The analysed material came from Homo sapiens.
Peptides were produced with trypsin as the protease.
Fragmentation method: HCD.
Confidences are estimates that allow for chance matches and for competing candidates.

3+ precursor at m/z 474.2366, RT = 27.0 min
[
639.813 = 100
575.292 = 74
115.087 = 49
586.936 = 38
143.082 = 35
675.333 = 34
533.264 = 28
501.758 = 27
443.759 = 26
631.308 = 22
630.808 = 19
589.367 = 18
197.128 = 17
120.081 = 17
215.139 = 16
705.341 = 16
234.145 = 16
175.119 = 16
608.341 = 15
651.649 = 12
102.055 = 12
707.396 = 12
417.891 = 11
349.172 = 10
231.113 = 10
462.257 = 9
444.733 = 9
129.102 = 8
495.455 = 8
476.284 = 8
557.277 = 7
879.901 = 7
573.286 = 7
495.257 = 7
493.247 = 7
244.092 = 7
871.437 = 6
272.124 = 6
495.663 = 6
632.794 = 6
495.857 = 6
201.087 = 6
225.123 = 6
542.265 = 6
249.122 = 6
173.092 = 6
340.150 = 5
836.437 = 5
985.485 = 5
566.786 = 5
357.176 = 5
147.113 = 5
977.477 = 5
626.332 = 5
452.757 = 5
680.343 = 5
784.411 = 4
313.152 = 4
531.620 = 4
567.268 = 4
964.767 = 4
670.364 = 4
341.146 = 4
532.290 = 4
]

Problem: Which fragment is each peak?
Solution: 175.119 [y1]; 444.733 [y7++]; 501.758 [y8++]; 575.292 [y9++]; 639.813 [y10++]; 675.333 [y11++]; 143.082 [b2]; 272.124 [b3]; 557.277 [y4-NH3]; 670.364 [y5-NH3]; 784.411 [y6-NH3]; 871.437 [y7-NH3]; 985.485 [y8-NH3]; 493.247 [y8-NH3++]; 630.808 [y10-H2O++]; 115.087 [a2]; 173.092 [int(AE-CO)]; 201.087 [int(AE)]; 102.055 [E immonium]; 120.081 [F immonium]; 631.308 [y10-H2O++ isotope]

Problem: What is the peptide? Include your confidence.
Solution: AAEFNSNLNRER, probability 99%

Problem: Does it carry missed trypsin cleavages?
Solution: 1, on the C-terminal side of R10.